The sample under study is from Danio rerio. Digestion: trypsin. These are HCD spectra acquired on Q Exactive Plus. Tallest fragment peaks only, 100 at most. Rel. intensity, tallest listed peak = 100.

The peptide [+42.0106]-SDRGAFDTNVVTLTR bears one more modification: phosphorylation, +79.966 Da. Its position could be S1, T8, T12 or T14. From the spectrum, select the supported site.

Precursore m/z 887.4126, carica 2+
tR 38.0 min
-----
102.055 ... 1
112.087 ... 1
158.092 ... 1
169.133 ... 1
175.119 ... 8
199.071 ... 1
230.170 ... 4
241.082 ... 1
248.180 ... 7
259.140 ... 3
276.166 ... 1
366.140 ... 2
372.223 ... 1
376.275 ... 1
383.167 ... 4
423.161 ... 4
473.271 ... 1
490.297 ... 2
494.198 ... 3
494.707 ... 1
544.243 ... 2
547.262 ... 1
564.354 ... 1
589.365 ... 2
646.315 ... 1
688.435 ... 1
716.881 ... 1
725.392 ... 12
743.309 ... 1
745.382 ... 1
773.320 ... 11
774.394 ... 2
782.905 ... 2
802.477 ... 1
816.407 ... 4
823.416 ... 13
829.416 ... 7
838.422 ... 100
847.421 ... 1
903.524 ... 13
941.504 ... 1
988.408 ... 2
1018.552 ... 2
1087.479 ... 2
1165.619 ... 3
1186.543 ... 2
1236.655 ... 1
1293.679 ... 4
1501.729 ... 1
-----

Site = S1; peptide = [+42.0106]-S[+79.9663]DRGAFDTNVVTLTR. y13²⁺ at 725.392, y8 at 903.524 and y12 at 1293.679: consistent with S1, not with T8. Localization to S1 is in line with y13²⁺ at 725.392, y8 at 903.524 and y12 at 1293.679; localization to T12 is not. The fragment evidence, y13²⁺ at 725.392, y8 at 903.524 and y12 at 1293.679, agrees with S1 but not with T14.

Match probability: 99%
Interpreted peaks: 838.422 = parent-H3PO4²⁺; 903.524 = y8; 725.392 = y13²⁺; 773.320 = b7-H3PO4; 175.119 = y1; 383.167 = b3-H3PO4; 1293.679 = y12; 1165.619 = y10; 259.140 = y2-NH3; 490.297 = y4; 1018.552 = y9; 988.408 = b9-H3PO4; 544.243 = b10-H3PO4²⁺; 589.365 = y5; 782.905 = y14²⁺; 774.394 = y14-NH3²⁺; 1087.479 = b10-H3PO4; 1186.543 = b11-H3PO4; 158.092 = y1-NH3; 276.166 = y2; 802.477 = y7; 688.435 = y6; 1501.729 = b14-H3PO4; 112.087 = immonium R-NH3; 716.881 = y13-NH3²⁺; 494.707 = b9-H3PO4²⁺; 372.223 = y3-NH3; 1236.655 = y11; 473.271 = y4-NH3